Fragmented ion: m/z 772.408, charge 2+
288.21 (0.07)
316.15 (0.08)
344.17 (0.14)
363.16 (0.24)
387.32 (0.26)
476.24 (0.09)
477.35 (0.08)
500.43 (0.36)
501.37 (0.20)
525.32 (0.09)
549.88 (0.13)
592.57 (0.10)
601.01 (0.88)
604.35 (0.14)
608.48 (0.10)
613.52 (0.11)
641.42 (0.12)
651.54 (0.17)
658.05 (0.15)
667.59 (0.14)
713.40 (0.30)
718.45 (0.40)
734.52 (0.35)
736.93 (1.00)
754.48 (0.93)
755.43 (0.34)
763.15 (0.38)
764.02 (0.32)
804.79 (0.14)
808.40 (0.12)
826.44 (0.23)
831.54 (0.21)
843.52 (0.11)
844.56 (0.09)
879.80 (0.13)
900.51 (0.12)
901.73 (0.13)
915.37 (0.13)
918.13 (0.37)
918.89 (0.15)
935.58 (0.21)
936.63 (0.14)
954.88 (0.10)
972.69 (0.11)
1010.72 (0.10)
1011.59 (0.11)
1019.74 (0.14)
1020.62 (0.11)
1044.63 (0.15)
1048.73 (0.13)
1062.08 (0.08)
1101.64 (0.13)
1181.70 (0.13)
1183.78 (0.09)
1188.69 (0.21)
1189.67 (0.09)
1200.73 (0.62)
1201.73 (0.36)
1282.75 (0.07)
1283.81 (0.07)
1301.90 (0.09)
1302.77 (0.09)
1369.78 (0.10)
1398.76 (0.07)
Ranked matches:
#1 [Formyl]-TTLPSNALNQLTSR: more likely than not
Ions assigned: 601.01 = y11²⁺, 1200.73 = y11, 718.45 = y6, 763.15 = p-H2O²⁺, 1201.73 = y11 M+1, 713.40 = b7, 363.16 = y3, 826.44 = b8, 831.54 = y7, 344.17 = b3, 604.35 = y5, 1181.70 = b11, 808.40 = b8-H2O, 1369.78 = b13, 476.24 = y4, 316.15 = a3, 1282.75 = b12

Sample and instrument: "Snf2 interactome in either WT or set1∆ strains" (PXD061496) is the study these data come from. The sample was obtained from Saccharomyces cerevisiae. Sample conditions: material: Snf2-GFP affinity purification; extract: GFP nanobody pull-down, in-gel trypsin digest. The digesting enzyme was trypsin. Instrument of acquisition: Orbitrap Fusion. Low-resolution MS/MS; allow 0.5 m/z on fragment masses.